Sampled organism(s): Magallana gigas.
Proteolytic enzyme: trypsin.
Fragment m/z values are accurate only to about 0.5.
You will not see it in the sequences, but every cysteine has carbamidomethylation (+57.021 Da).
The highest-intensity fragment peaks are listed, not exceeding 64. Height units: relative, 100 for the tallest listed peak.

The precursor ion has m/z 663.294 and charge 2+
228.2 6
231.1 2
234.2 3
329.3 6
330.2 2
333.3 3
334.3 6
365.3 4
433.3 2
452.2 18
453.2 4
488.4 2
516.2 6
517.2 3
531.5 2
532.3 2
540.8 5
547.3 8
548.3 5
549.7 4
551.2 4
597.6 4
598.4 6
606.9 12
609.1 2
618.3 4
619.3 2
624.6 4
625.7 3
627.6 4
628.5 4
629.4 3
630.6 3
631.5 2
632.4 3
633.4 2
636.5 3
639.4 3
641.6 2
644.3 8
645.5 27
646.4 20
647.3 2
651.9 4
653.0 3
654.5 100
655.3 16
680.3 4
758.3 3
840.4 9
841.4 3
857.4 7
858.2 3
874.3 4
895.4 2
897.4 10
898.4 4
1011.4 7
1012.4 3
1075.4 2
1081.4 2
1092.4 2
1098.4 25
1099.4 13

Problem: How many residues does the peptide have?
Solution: Its length is 12 residues.

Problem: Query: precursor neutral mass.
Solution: It comes to 1324.573 Da, via (m/z − 1.00728) × 2.

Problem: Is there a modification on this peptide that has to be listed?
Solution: No modifications to list.

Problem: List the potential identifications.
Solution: INSNGCEVSMSK, probability 99%

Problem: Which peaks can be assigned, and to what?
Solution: p-H2O²⁺ (654.5); y10 (1098.4); y4 (452.2); p-NH3²⁺ (655.3); y10 M+1 (1099.4); y11²⁺ (606.9); y8 (897.4); y7 (840.4); b8-NH3 (857.4); y9 (1011.4); b2 (228.2); y4 M+1 (453.2); y5 (551.2); b8 (874.3); y6 (680.3); y3 (365.3); y8 M+1 (898.4); y9 M+1 (1012.4); b7-NH3 (758.3); y2 (234.2); b8-NH3 M+1 (858.2); y7 M+1 (841.4); b10-NH3 (1075.4); b10 (1092.4); y10-NH3 (1081.4)

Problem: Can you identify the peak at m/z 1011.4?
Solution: m/z 1011.4 is assigned as y9, that is, the last 9 residues (NGCEVSMSK), charge 1+.

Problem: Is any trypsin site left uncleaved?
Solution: None.

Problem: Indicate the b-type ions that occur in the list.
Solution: b2, b8 and b10.

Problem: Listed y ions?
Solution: y2, y3, y4, y5, y6, y7, y8, y9, y10 and y11.